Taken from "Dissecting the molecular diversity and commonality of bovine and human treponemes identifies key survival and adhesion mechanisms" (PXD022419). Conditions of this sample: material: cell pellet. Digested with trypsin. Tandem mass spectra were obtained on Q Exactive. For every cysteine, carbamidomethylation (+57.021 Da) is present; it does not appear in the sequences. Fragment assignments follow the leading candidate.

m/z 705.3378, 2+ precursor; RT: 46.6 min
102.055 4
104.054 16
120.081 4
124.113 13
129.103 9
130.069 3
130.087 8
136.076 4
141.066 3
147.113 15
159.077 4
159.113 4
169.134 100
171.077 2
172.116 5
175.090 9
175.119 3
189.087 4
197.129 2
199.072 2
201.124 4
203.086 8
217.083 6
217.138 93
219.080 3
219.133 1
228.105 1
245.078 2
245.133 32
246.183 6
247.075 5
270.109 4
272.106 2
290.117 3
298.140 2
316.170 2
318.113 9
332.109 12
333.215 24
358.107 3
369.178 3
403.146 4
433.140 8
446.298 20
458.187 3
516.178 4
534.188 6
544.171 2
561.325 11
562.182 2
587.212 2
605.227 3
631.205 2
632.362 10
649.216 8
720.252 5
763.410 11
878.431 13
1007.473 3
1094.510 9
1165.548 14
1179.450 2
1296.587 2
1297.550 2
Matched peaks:
147.113  y1
246.183  y2
333.215  y3
446.298  y4
561.325  y5
632.362  y6
763.410  y7
878.431  y8
1007.473  y9
1094.510  y10
1165.548  y11
1296.587  y12
245.133  b2
316.170  b3
129.103  y1-H2O
130.087  y1-NH3
217.138  a2
141.066  internal AS-H2O
159.077  internal AS
175.090  internal MA-CO
189.087  internal SE-CO
199.072  internal SE-H2O
201.124  internal IS
203.086  internal MA
217.083  internal SE
219.080  internal DM-CO
245.078  internal ED
247.075  internal DM
272.106  internal MAS-H2O
290.117  internal MAS
318.113  internal DMA
332.109  internal SED
403.146  internal ASED
433.140  internal DMAD
102.055  imm E
104.054  imm M
Interpretation: IMASEDMADISVK (prob. 99%)
Calculated mass: 1408.6578 Da | Precursor mass error: +2.3 ppm